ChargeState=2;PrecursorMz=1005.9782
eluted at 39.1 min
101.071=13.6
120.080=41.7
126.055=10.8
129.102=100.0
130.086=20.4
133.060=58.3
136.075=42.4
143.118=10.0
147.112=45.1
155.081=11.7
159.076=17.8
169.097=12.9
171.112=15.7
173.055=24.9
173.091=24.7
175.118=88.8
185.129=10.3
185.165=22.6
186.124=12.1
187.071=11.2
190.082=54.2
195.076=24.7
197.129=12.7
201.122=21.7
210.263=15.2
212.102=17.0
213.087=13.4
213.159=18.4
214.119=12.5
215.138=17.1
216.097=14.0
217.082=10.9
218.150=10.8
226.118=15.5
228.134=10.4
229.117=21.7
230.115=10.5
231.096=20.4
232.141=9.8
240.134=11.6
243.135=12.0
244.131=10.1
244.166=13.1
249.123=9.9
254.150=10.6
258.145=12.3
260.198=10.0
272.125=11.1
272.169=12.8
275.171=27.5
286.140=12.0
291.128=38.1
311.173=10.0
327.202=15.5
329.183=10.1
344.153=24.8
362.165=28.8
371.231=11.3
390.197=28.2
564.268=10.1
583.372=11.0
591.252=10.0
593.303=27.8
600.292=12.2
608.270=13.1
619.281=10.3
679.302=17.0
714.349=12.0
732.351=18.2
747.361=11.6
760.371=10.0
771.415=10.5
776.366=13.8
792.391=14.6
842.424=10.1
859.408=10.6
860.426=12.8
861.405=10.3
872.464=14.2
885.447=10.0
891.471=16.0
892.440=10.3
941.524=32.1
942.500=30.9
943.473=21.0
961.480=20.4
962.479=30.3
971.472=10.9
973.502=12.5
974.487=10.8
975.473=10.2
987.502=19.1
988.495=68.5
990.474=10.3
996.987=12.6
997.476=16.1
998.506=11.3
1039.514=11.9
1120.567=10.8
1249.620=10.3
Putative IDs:
  IKEGLTETTFEEDGVATGN, almost certain, 99%
Precursor mass error: -0.5 ppm | Share of listed intensity explained: 22% | Bonds covered: 11 of 18 | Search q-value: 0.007 | Observed mass: 2009.942 Da | Peptide ends: one end was not made by the enzyme | Residues whose order the peaks leave open: I1-E3, G4-E7, E12-D13, G14-V15
Peak annotations: 120.080 F immonium; 133.060 y1; 173.055 y2-NH3; 190.082 y2; 228.134 GVA internal; 272.125 DGV internal; 291.128 y3; 329.183 GVAT internal; 344.153 y4-H2O; 362.165 y4; 371.231 b3; 747.361 b13^2; 771.415 b7; 872.464 b8; 973.502 b9; 996.987 p-H2O^2; 997.476 p-NH3^2; 1120.567 b10; 1249.620 b11

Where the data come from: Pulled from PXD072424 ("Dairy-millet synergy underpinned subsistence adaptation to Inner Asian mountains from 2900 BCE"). The sample: organism: Homo sapiens; material: dental calculus; extract: EDTA demineralization, FASP tryptic digest. The proteins had been digested by trypsin. The mass spectrometer was Q Exactive HF.